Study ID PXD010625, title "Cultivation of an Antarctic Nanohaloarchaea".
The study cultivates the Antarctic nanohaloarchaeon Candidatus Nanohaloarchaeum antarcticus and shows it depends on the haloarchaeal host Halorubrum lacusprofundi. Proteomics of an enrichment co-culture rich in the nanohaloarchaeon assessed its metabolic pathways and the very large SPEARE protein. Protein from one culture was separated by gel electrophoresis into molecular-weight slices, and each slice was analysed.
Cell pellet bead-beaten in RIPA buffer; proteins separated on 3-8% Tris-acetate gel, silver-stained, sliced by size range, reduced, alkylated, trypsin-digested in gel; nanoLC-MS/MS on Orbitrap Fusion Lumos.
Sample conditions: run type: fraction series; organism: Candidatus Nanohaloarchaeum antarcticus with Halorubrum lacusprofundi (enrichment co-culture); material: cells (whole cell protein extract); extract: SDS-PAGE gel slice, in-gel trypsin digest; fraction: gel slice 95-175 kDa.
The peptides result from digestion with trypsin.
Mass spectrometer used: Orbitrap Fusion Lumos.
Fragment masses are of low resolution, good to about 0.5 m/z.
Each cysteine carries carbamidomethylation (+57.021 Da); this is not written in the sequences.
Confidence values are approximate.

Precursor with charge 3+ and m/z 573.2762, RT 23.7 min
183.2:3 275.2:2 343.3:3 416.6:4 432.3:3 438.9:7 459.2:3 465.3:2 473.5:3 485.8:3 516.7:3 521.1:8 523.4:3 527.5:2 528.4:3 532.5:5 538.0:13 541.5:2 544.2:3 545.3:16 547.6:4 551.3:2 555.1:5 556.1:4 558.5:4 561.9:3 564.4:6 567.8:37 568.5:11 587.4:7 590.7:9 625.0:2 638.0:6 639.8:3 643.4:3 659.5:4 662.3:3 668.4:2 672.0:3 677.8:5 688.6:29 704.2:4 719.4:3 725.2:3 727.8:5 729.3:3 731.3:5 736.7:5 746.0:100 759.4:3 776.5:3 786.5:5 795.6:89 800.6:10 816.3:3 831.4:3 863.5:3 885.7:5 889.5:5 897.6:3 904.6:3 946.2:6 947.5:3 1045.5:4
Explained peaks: 545.3 (y4), 473.5 (y7 2+), 538.0 (y8 2+), 638.0 (y10 2+), 688.6 (y11 2+), 746.0 (y12 2+), 795.6 (y13 2+), 343.3 (b3), 587.4 (b10 2+), 521.1 (b9-H2O 2+)
Proposed peptide: KVDTAEEREDWSPR (confident)
Modified residues: none
Theoretical neutral mass: 1716.8067 Da
Explained intensity: 53%
Backbone bonds with an ion: 7 of 13
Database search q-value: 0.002
Observed mass: 1716.807 Da
Order not fixed by the main ion series: A5-E6, R8-D10, W11-R14